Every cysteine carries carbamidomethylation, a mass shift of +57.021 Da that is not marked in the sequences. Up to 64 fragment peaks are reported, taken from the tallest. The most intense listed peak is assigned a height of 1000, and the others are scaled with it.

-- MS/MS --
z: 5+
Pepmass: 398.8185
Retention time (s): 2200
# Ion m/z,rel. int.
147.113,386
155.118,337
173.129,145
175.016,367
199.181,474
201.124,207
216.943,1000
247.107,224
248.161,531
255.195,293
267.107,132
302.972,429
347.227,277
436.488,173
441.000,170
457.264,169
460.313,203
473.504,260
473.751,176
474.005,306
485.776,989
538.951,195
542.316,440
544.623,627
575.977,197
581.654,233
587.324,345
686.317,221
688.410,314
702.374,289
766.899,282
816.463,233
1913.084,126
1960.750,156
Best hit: VMKVEDREGPSSSKLVTK
Confidence in the match: good, 90%
Modifications: none | Chemical formula: C84H148N24O29S | Calculated monoisotopic mass: 1989.0565 Da | Protein's organism: Homo sapiens | Residues the ladder does not order: V1-K3, D6-K14
Matched peaks: {"147.113": "y1+", "248.161": "y2+", "347.227": "y3+", "460.313": "y4+", "702.374": "y13++", "766.899": "y14++", "544.623": "y15+++", "587.324": "b5+"}

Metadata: The biological source of the sample is Homo sapiens. Cleaved with trypsin. Spectra were recorded on Q Exactive HF using HCD fragmentation.